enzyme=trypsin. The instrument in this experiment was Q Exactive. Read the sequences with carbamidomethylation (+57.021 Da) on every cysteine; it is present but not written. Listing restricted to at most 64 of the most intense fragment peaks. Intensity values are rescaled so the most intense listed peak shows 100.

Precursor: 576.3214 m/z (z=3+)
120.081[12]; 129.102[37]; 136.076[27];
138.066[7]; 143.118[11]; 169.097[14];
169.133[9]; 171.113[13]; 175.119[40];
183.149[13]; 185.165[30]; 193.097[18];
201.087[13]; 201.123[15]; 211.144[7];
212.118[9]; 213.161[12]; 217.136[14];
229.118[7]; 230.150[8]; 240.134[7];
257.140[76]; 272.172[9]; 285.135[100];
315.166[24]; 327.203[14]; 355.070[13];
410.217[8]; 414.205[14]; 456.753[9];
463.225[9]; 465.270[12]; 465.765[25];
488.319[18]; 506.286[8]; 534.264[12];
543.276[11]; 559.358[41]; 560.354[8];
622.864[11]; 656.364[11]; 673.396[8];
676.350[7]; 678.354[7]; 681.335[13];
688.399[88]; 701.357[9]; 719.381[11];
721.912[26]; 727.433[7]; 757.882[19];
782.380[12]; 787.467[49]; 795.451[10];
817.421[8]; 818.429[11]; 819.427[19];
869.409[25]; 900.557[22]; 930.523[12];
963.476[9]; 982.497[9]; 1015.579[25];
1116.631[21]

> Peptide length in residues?
Peptide length = 15 residues.

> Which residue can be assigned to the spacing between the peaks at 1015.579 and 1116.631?
Gap 101.052: threonine (T), residue mass 101.048.

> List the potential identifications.
HFPTKTDLVEATLVR
Confidence: very strong, 99%

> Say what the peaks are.
120.08 imm F | 175.12 y1 | 185.17 internal LV-CO | 201.09 internal EA | 201.12 internal DL-CO | 213.16 internal LV | 229.12 internal DL | 230.15 internal TK | 257.14 a2 | 285.14 b2 | 327.20 internal PTK | 414.21 b7++ | 488.32 y4 | 543.28 internal PTKTD | 559.36 y5 | 622.86 y11++ | 656.36 internal PTKTDL | 673.40 y12++ | 688.40 y6 | 721.91 y13++ | 787.47 y7 | 795.45 y14++ | 900.56 y8 | 1015.58 y9 | 1116.63 y10